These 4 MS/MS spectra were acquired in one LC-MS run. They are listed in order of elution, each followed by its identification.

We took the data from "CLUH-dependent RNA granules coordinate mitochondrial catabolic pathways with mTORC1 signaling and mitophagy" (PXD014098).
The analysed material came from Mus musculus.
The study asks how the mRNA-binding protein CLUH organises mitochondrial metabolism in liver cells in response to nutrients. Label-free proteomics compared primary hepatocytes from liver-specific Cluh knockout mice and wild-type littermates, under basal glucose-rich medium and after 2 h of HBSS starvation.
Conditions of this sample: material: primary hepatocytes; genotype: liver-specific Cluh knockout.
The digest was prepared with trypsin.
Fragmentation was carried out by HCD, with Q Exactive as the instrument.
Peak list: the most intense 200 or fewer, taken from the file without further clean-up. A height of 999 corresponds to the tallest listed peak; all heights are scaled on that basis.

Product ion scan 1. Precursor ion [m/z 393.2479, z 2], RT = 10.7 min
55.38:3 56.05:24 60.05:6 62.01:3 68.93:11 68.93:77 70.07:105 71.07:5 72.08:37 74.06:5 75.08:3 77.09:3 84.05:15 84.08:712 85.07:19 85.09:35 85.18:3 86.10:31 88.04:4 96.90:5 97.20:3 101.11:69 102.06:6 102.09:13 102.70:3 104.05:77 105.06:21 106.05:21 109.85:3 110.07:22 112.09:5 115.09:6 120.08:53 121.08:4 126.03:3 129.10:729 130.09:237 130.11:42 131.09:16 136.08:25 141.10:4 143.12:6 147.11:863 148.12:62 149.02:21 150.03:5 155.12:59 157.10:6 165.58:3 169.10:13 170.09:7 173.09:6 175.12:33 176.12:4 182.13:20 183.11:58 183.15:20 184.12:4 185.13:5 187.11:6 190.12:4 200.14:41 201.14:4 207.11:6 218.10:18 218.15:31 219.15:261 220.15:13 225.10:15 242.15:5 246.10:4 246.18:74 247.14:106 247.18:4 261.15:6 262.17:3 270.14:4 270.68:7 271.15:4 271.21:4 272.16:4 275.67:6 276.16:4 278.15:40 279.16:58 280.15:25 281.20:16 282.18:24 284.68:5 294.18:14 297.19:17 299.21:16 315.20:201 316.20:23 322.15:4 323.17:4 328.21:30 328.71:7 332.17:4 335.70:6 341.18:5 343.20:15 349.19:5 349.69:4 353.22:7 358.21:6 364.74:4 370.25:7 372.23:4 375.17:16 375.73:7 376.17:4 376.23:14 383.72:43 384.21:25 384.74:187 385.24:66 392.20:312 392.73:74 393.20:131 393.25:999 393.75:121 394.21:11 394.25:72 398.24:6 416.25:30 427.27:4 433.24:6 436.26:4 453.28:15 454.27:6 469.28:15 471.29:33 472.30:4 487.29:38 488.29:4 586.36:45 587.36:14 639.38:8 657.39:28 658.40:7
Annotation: precursor++ (393.25) | y1 (147.11) | y1-H2O (129.10) | imm. K-NH3 (84.08) | y1-NH3 (130.09) | y3 (315.20) | precursor-NH3++ (384.74) | precursor++ isotope (393.75) | imm. P (70.07) | precursor++ 2nd isotope (394.25) | a1 (101.11) | precursor-NH3++ isotope (385.24) | y1 isotope (148.12) | b2-NH3 (183.11) | y6 (586.36) | y1-H2O isotope (130.11) | b2 (200.14) | y5 (487.29) | imm. V (72.08) | imm. K-NH3 isotope (85.09) | b5 (471.29) | y2 (218.15) | y4 (416.25) | y7 (657.39) | b3-NH3 (282.18) | y3 isotope (316.20) | b2-H2O (182.13) | y3-H2O (297.19) | y1-NH3 isotope (131.09) | b3 (299.21) | b3-H2O (281.20) | y5-H2O (469.28) | b5-H2O (453.28) | int. AVAT (343.20) | y6 isotope (587.36) | int. PA (169.10) | b7 (639.38) | b4 (370.25) | b4-NH3 (353.22) | y7 isotope (658.40) | y4-H2O (398.24) | b6-H2O++ (275.67) | b5-NH3 (454.27) | int. AT (173.09) | int. AVA (242.15) | imm. T (74.06) | int. ATPA (341.18) | b6++ (284.68) | imm. P isotope (71.07) | b2-NH3 isotope (184.12) | int. ATP (270.14) | b5 isotope (472.30) | a3 (271.21) | y5 isotope (488.29) | int. VAT (272.16) | b2 isotope (201.14) | int. PA-CO (141.10)
Proposed sequence: KAVATPAK [confident, 99%]
Molecular formula: C35H64N10O10
Theoretical neutral mass: 784.4807 Da
Order not fixed by the main ion series: none

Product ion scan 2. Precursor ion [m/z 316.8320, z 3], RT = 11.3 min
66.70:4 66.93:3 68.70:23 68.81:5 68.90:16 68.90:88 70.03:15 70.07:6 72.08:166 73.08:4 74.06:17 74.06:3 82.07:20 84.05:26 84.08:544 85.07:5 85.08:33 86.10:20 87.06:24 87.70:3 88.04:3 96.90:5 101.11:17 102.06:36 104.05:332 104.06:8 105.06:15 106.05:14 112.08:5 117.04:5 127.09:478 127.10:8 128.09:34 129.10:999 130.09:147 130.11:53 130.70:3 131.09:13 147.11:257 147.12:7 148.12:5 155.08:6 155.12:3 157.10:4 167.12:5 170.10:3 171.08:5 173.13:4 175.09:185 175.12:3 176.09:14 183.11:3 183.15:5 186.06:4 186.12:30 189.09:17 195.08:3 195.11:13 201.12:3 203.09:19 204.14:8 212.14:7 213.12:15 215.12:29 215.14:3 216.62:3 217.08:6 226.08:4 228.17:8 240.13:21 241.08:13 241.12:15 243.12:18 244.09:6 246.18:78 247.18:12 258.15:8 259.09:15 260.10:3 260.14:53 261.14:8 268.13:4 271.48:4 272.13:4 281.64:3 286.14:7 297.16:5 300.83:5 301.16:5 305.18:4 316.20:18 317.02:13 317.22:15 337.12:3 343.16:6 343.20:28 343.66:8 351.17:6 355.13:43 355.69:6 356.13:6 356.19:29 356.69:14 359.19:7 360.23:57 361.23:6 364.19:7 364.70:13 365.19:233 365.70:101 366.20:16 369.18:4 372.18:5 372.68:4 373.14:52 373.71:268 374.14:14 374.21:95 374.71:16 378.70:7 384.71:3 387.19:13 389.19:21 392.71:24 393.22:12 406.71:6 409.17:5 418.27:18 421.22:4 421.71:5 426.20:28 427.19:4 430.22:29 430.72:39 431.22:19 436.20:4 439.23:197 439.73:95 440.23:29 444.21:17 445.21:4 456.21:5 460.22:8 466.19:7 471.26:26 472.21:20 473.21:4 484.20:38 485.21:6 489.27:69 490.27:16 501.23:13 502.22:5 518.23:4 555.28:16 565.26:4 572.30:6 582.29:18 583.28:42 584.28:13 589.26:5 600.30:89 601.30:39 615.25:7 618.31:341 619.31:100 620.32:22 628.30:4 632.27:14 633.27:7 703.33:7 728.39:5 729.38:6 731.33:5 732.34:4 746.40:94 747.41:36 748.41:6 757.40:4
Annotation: y1-H2O (129.10) | imm. K-NH3 (84.08) | y5 (618.31) | imm. M (104.05) | y6++ (373.71) | y1 (147.11) | y6-NH3++ (365.19) | y7++ (439.23) | a2 (175.09) | imm. V (72.08) | y1-NH3 (130.09) | y6-NH3++ isotope (365.70) | y5 isotope (619.31) | y6++ isotope (374.21) | y7++ isotope (439.73) | y6 (746.40) | y5-H2O (600.30) | y2 (246.18) | y4 (489.27) | y3 (360.23) | y1-H2O isotope (130.11) | int. MK (260.14) | int. EEN (373.14) | int. EEN-H2O (355.13) | y7-NH3++ (430.72) | y6 isotope (747.41) | imm. E (102.06) | imm. K-NH3 isotope (85.08) | y7++ 2nd isotope (440.23) | y7-H2O++ (430.22) | y3-NH3 (343.20) | y4-H2O (471.26) | imm. E-H2O (84.05) | imm. N (87.06) | y5 2nd isotope (620.32) | int. MKE (389.19) | int. KE-H2O (240.13) | int. EENV (472.21) | b2 (203.09) | y7-NH3++ isotope (431.22) | imm. K (101.11) | y1++ (74.06) | y6-NH3++ 2nd isotope (366.20) | y6++ 2nd isotope (374.71) | y4 isotope (490.27) | imm. M isotope (105.06) | int. EE (259.09) | a2 isotope (176.09) | int. EEN isotope (374.14) | y6-H2O++ (364.70) | int. KEEN (501.23) | y1-NH3 isotope (131.09) | int. EE-H2O (241.08) | int. KEE (387.19) | y2 isotope (247.18) | y2-H2O (228.17) | int. MK isotope (261.14) | b4 (460.22) | int. KE (258.15) | int. ENV (343.16) | y6-NH3 (729.38) | y3 isotope (361.23) | int. EEN-H2O isotope (356.13) | y6 2nd isotope (748.41) | int. EN (244.09) | y1 isotope (148.12) | b5 (589.26) | int. MKEE (518.23) | int. EN-H2O (226.08) | imm. V isotope (73.08) | int. KEE-H2O (369.18) | int. EENV isotope (473.21) | int. EE isotope (260.10)
Proposed sequence: AMKEENVK [confident, 99%]
Molecular formula: C39H69N11O14S
Theoretical neutral mass: 947.4746 Da
Order not fixed by the main ion series: none

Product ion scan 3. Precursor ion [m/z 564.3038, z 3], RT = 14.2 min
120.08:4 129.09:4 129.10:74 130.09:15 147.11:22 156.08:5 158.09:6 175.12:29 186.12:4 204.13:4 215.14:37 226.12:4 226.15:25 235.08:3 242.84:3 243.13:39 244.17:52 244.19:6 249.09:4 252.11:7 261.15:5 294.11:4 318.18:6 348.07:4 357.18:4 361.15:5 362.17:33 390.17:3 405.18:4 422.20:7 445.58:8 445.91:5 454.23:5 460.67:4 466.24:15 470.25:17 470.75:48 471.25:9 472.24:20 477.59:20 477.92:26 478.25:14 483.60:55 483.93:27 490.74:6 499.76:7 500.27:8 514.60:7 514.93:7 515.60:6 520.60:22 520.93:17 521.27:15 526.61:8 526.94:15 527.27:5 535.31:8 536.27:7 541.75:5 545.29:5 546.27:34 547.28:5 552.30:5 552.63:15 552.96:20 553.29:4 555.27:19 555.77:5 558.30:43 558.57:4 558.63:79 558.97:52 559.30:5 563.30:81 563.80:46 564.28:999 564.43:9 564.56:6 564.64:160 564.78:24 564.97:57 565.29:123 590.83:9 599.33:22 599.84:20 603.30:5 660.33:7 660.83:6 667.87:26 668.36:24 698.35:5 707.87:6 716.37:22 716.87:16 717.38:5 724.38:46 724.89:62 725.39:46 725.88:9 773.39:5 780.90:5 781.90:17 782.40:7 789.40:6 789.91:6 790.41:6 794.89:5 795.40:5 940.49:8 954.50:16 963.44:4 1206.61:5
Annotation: precursor-NH3+++ (558.63) | y1-H2O (129.10) | y12++ (724.89) | y12+++ (483.60) | precursor-NH3+++ isotope (558.97) | y2 (244.17) | y12++ isotope (725.39) | b12++ (724.38) | precursor-H2O+++ (558.30) | b2 (243.13) | a2 (215.14) | y12+++ isotope (483.93) | y11++ (667.87) | y2-H2O (226.15) | y12-NH3++ (716.37) | y1 (147.11) | y10++ (599.33) | y10++ isotope (599.84) | y13+++ isotope (526.94) | y1-NH3 (130.09) | y10-NH3++ (590.83) | y13+++ (526.61) | y9++ (535.31) | y11+++ (445.58) | b11++ (660.33) | int. NH (252.11) | y13++ (789.40) | y13++ 2nd isotope (790.41) | b11++ isotope (660.83) | y13++ isotope (789.91) | y11+++ isotope (445.91) | y13+++ 2nd isotope (527.27) | y13-NH3++ (780.90) | b3 (357.18)
Proposed sequence: LENHQENLRGQKPK [confident, 99%]
Molecular formula: C71H119N25O23
Theoretical neutral mass: 1689.8911 Da
Order not fixed by the main ion series: E6-Q11

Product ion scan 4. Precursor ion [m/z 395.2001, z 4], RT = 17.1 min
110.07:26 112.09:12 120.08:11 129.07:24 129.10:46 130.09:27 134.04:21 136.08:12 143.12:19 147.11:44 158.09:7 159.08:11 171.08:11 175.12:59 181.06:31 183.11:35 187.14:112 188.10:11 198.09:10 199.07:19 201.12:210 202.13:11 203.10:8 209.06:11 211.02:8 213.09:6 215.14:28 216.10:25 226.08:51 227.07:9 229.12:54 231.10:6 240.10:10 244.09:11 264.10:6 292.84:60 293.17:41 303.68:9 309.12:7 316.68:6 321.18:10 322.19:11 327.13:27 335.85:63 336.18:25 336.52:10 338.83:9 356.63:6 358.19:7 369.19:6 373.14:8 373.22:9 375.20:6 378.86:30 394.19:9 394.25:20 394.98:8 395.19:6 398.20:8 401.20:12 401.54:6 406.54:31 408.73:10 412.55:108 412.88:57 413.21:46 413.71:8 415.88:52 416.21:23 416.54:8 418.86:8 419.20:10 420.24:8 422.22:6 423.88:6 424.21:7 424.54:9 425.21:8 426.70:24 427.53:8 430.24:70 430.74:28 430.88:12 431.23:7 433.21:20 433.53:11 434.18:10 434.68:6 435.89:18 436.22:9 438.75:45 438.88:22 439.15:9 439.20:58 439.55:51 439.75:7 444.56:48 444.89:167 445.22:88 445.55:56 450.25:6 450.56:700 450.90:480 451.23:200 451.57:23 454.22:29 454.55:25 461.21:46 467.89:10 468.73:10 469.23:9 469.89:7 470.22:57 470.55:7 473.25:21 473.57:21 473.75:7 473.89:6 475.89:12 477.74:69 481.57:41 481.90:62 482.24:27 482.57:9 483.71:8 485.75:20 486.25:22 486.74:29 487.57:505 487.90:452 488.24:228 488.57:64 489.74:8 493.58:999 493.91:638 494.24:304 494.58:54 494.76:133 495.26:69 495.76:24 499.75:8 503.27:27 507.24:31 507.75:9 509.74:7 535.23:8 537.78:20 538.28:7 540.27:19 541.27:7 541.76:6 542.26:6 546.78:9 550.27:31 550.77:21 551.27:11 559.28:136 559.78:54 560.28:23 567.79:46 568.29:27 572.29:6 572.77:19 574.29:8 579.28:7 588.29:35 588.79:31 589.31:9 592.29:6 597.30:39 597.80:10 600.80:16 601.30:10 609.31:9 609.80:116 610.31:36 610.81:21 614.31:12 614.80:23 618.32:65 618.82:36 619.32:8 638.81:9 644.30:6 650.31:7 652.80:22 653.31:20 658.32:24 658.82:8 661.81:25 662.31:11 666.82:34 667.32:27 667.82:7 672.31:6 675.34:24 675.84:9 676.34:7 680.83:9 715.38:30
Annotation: y11+++ (493.58) | y10+++ (450.56) | y11+++ isotope (493.91) | y10+++ isotope (450.90) | y11+++ 2nd isotope (494.24) | a2 (201.12) | y10+++ 2nd isotope (451.23) | y8-NH3++ (559.28) | y7-NH3++ (494.76) | y9-NH3++ (609.80) | y9+++ (412.55) | y6-NH3++ (430.24) | y7-NH3++ isotope (495.26) | y9++ (618.32) | y7+++ (335.85) | y6+++ (292.84) | y1 (175.12) | y9+++ isotope (412.88) | b2 (229.12) | y8-NH3++ isotope (559.78) | y11+++ 3rd isotope (494.58) | int. EN-H2O (226.08) | y9+++ 2nd isotope (413.21) | y8++ (567.79) | y6++ (438.75) | y6+++ isotope (293.17) | y9-NH3++ isotope (610.31) | y9++ isotope (618.82) | y10-NH3++ (666.82) | y8+++ (378.86) | y6-NH3++ isotope (430.74) | y7++ (503.27) | y10-NH3++ isotope (667.32) | y8++ isotope (568.29) | y7+++ isotope (336.18) | int. NT (216.10) | y7-NH3++ 2nd isotope (495.76) | y10++ (675.34) | y10+++ 3rd isotope (451.57) | y8-NH3++ 2nd isotope (560.28) | y9-NH3++ 2nd isotope (610.81) | imm. R-NH3 (112.09) | int. EN (244.09) | imm. F (120.08) | a2 isotope (202.13) | y2 (322.19) | int. NT-CO (188.10) | y7+++ 2nd isotope (336.52) | int. NT-H2O (198.09) | y4++ (303.68) | y9-H2O++ (609.31) | y5-NH3++ (373.22) | y9++ 2nd isotope (619.32) | int. EEN (373.14) | int. TE-CO (203.10) | y10-NH3++ 2nd isotope (667.82) | y1-NH3 (158.09) | y3 (450.25) | int. TE (231.10) | int. TE-H2O (213.09)
Proposed sequence: VENTEENRRQFR [confident, 99%]
Molecular formula: C64H104N24O23
Theoretical neutral mass: 1576.7706 Da
Order not fixed by the main ion series: N7-R8